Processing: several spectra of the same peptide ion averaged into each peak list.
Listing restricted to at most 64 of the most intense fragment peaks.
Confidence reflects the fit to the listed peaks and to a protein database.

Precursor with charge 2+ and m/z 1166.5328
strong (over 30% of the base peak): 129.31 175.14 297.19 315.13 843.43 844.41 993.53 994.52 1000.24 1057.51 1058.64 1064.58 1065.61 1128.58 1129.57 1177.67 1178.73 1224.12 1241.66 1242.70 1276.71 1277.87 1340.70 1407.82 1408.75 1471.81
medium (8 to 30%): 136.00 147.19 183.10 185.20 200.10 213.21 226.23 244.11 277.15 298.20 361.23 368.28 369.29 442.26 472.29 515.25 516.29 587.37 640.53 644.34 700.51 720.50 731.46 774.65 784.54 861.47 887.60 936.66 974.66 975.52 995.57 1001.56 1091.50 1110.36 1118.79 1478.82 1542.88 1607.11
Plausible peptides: {"ENAAFEQAMVLAGSEFM(ox)ESVR": 0.99}
Modifications: oxidation on M17
Formula: C99H154N26O35S2
Intensity explained: 43%
Backbone bonds with an ion: 11 of 20
Stretches of unproven order: E1-N2, A4-Q7, G13-E15, F16-E18, S19-V20
Assigned peaks: y1 = 175.14 | y3 = 361.23 | y6 = 784.54 | y9 = 1057.51 | y10 = 1128.58 | y11 = 1241.66 | y12 = 1340.70 | y13 = 1471.81 | y14 = 1542.88 | b2 = 244.11 | b3 = 315.13 | b8 = 861.47 | b10 = 1091.50 | y4-H2O = 472.29 | b2-H2O = 226.23 | b3-H2O = 297.19 | b4-H2O = 368.28 | b5-H2O = 515.25 | b5-NH3 = 516.29 | b6-H2O = 644.34 | b8-H2O = 843.43 | b8-NH3 = 844.41 | y9 isotope = 1058.64 | y10 isotope = 1129.57 | y11 isotope = 1242.70

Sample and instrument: Sampled organism(s): Zea mays. The spectra were recorded with HCD fragmentation. Low-resolution MS/MS; allow 0.5 m/z on fragment masses.